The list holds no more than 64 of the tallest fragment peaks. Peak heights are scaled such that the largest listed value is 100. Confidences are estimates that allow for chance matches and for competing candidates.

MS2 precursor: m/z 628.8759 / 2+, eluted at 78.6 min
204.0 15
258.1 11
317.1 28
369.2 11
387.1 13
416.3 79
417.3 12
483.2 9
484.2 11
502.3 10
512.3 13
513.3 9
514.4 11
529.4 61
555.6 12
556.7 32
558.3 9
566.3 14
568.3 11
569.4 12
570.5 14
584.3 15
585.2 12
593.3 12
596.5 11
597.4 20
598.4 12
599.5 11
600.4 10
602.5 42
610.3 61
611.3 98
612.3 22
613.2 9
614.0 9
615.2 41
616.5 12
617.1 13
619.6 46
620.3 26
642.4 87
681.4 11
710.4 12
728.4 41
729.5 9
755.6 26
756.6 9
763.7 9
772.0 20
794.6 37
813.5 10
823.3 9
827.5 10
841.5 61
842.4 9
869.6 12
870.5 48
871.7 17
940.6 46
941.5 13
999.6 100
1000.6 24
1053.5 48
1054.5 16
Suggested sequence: SGIEDILIVIGK 99%
Molecular formula: C57H101N13O18
Monoisotopic mass: 1255.7388 Da
Mass error: -1.2 ppm
Matched intensity: 63%
Precursor neutral mass: 1255.737 Da
Peak assignments: 204.0 [y2] | 317.1 [y3] | 416.3 [y4] | 529.4 [y5] | 642.4 [y6] | 755.6 [y7] | 870.5 [y8] | 999.6 [y9] | 556.7 [y10 2+] | 258.1 [b3] | 387.1 [b4] | 502.3 [b5] | 615.2 [b6] | 728.4 [b7] | 841.5 [b8] | 940.6 [b9] | 1053.5 [b10] | 512.3 [y5-NH3] | 369.2 [b4-H2O] | 484.2 [b5-H2O] | 597.4 [b6-H2O] | 710.4 [b7-H2O] | 813.5 [a8] | 619.6 [p-H2O 2+] | 417.3 [y4 isotope] | 729.5 [b7 isotope] | 756.6 [y7 isotope] | 842.4 [b8 isotope] | 871.7 [y8 isotope] | 941.5 [b9 isotope] | 1000.6 [y9 isotope] | 1054.5 [b10 isotope]

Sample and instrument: The sample was digested using trypsin. Setup: LTQ Orbitrap Velos, CID. Expect fragment mass errors of up to 0.5 m/z.